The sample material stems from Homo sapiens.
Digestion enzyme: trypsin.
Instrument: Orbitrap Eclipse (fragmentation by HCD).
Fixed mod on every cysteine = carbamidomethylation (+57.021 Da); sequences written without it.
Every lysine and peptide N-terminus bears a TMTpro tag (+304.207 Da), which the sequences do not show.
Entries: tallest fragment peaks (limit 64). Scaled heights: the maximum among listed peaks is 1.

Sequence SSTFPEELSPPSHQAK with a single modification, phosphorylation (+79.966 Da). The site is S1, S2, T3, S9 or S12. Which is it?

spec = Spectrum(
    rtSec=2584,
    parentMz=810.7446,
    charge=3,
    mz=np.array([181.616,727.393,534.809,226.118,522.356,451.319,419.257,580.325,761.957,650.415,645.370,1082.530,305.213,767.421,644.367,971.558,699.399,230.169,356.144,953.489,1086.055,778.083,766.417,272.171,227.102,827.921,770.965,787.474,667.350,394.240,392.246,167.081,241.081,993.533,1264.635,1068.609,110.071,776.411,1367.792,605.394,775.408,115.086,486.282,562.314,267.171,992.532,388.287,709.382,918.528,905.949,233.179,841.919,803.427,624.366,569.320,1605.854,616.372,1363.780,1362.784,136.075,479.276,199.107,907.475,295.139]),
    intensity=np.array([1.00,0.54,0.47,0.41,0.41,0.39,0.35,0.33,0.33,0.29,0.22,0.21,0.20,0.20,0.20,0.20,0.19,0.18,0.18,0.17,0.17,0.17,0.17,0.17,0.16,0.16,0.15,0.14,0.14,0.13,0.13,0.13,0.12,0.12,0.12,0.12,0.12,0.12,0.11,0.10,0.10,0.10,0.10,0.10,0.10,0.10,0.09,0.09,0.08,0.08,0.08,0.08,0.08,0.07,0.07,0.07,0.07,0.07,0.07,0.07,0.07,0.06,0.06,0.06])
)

So it is S9: SSTFPEELS[Phospho]PPSHQAK. Putting the modification on S9 matches y7++ at 534.809, y6 at 971.558 and y7 at 1068.609; putting it on S12 does not. The modification must be on S9, not on T3, to fit b3 at 580.325, b4 at 727.393 and b7 at 1082.530. It is S9, and not S2, that fits b3 at 580.325, b4 at 727.393 and b7 at 1082.530.

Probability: 0.99
Peaks accounted for: y1 +K 451.319, y2 +A 522.356, y3 +Q 650.415, y4 +H 787.474, y4++ 394.240, y6 +PS 971.558, y6++ 486.282, y7 +P 1068.609, y7++ 534.809, b1 +S 392.246, b2 +S 479.276, b3 +T 580.325, b4 +F 727.393, b6 +PE 953.489, b7 +E 1082.530, y8-H3PO4++ 569.320, y12-H3PO4 1605.854, y12-H3PO4++ 803.427, b3-H2O 562.314, b4-H2O 709.382, b9-H3PO4 1264.635, b13-H3PO4++ 841.919, b14-H3PO4++ 905.949, a4 699.399, parent-H3PO4+++ 778.083, int. PE-CO 199.107, int. PE 227.102, int. PEE 356.144, imm H 110.071, intact tag 305.213